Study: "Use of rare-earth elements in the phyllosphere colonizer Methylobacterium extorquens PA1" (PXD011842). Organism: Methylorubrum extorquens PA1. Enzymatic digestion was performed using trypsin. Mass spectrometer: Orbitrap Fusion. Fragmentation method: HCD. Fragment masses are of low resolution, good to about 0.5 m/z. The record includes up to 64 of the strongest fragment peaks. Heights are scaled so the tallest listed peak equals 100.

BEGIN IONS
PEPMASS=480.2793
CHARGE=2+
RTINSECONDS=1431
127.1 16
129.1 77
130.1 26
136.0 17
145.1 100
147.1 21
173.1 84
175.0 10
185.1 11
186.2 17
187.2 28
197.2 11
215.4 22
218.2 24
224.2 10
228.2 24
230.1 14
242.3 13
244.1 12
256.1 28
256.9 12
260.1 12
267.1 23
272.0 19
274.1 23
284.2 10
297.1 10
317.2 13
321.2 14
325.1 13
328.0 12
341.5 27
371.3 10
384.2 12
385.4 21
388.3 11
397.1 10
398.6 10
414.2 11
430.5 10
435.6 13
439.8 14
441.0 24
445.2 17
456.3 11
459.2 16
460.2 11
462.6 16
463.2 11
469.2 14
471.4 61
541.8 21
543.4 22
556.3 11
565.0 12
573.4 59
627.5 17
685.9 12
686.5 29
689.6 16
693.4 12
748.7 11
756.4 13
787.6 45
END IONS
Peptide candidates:
1) TATLNAAVAK [confident, 99%]
Monoisotopic mass: 958.5447 Da
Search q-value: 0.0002
Order not shown by the fragments: T1-A2
Annotated peaks: y1-H2O = 129.1, a2 = 145.1, y1 = 147.1, b2 = 173.1, y2 = 218.2, b3-H2O = 256.1, b3 = 274.1, y3 = 317.2, y4-NH3 = 371.3, y4 = 388.3, y5 = 459.2, parent-H2O++ = 471.4, y6 = 573.4, y7 = 686.5, y8 = 787.6